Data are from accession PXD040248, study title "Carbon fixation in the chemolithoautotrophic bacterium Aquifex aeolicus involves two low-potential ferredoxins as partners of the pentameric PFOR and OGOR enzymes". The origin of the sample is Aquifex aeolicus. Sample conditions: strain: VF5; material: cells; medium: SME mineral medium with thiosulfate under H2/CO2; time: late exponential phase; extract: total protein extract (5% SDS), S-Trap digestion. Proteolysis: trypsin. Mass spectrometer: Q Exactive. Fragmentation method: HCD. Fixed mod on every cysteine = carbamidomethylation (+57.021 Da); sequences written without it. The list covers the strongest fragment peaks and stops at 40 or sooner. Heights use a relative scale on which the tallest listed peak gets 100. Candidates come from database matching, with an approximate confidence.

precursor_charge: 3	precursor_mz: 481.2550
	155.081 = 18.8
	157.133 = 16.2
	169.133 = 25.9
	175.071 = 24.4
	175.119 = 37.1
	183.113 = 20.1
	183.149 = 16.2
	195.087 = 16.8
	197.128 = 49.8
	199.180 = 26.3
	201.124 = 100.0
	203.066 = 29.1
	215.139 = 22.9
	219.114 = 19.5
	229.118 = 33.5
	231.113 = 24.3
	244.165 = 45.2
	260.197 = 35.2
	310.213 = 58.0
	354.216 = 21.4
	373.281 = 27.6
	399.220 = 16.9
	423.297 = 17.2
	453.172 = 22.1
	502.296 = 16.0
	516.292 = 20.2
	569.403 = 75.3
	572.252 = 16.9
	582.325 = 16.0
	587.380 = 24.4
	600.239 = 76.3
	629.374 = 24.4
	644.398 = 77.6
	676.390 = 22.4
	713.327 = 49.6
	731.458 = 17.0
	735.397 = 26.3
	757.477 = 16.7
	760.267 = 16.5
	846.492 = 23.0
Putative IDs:
1) GHEEFLCPVLIK [high, 99%]
Modifications: only the fixed ones | Formula: C66H104N16O18S | Precursor mass error: -0.2 ppm | Intensity explained: 30% | Bonds covered: 7 of 11 | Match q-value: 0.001 | From protein: Probable inorganic carbon transporter subunit DabA (dabA, O67026) | Position in protein: 481-492 | Organism: Aquifex aeolicus | Neutral mass: 1440.743 Da
Annotated peaks:
y2: 260.197
y3: 373.281
y5: 569.403
b2: 195.087
b4: 453.172
b5: 600.239
b6: 713.327
internal PVL: 310.213
internal PVLI: 423.297